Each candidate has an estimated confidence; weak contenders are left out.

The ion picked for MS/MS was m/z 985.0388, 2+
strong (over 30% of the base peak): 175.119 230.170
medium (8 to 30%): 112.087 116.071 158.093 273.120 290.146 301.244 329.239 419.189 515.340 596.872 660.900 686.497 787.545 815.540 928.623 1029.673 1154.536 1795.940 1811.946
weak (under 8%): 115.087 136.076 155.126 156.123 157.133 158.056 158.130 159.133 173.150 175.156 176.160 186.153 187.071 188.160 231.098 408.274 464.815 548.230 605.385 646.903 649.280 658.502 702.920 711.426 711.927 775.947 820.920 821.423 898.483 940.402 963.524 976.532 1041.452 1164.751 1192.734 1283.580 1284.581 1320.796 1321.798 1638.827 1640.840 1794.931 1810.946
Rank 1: (tmt)-VK(tmt)ELTYQTEEDR (high, 99%)
Precursor mass error: +3.1 ppm
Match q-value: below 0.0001
Neutral mass: 1968.063 Da
Residues whose order the peaks leave open: none
Peak labels: 112.087 imm R-NH3, 136.076 imm Y, 158.093 y1-NH3, 175.119 y1, 230.170 intact tag, 231.098 TE internal, 273.120 y2-NH3, 290.146 y2, 301.244 a1, 329.239 b1, 419.189 y3, 548.230 y4, 596.872 b6++, 649.280 y5, 658.502 a2, 660.900 b7++, 686.497 b2, 711.426 b8++, 711.927 b8++ 13C, 775.947 b9++, 787.545 a3, 815.540 b3, 820.920 y11++, 821.423 y11++ 13C, 928.623 b4, 940.402 y7, 976.532 precursor-NH3++, 1029.673 b5, 1041.452 y8, 1154.536 y9, 1192.734 b6, 1283.580 y10, 1284.581 y10 13C, 1320.796 b7, 1321.798 b7 13C, 1640.840 y11

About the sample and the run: In terms of species, the sample is from Mus musculus. The sample: material: skeletal muscle. The digest was prepared with trypsin. Run on Q Exactive HF.